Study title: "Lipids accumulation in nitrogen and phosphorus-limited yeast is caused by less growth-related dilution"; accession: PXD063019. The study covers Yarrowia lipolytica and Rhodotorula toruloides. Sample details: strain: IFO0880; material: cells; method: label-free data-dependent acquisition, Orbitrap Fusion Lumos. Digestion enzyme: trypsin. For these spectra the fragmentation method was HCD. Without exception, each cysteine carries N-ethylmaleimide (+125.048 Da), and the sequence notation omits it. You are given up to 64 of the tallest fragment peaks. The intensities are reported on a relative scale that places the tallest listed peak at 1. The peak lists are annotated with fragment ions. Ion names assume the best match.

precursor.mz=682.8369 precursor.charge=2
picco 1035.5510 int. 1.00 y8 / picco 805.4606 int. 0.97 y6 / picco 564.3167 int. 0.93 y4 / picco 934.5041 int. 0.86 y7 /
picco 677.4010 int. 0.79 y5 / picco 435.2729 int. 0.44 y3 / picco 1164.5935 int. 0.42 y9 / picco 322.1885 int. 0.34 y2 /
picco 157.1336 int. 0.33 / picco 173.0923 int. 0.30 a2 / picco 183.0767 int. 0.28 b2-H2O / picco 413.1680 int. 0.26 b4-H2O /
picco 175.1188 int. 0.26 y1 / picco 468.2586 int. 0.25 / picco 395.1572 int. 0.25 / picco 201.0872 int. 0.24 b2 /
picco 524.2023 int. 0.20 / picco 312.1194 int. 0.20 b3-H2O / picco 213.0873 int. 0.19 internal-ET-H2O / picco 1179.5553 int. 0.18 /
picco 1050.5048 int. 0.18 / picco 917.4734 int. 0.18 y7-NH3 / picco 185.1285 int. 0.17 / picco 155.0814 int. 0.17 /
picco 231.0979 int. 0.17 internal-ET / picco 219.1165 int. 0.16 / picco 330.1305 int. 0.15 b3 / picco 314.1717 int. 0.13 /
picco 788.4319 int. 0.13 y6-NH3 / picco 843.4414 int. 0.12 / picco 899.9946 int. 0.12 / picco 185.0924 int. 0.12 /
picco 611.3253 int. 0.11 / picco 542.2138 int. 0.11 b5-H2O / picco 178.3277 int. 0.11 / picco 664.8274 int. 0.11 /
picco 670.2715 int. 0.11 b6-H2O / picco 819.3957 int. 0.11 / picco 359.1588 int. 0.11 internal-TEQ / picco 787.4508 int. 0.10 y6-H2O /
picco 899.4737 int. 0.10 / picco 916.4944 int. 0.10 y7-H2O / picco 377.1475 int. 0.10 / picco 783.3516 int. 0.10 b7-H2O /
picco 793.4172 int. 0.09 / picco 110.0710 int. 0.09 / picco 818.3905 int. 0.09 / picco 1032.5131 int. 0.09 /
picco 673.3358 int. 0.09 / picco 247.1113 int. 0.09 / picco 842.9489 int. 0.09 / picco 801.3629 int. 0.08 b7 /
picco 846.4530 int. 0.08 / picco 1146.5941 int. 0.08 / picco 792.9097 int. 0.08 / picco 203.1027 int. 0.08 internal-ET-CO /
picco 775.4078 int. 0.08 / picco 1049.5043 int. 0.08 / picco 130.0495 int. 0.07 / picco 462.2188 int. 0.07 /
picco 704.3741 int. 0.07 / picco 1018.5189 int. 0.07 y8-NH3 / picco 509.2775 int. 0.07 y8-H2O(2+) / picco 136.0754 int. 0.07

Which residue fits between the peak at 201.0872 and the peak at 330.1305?
A difference of 129.0433 is observed; it matches glutamate (E), residue mass 129.0426.

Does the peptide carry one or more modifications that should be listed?
Nope.

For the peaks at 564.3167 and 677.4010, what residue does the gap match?
The interval measures 113.0843 and matches leucine or isoleucine (L/I), residue mass 113.0841.

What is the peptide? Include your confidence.
EAETEQIELFR
Match probability: 99%

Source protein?
DNA ligase (Rt10032_c14g5280, A0A511KLK4, Rhodotorula toruloides), residues 1216 to 1226; the same sequence is also encoded elsewhere (other genes: 2).

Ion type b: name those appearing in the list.
b2, b3 and b7.

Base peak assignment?
m/z 1035.5510 is assigned as y8, that is, the last 8 residues (TEQIELFR), charge 1+.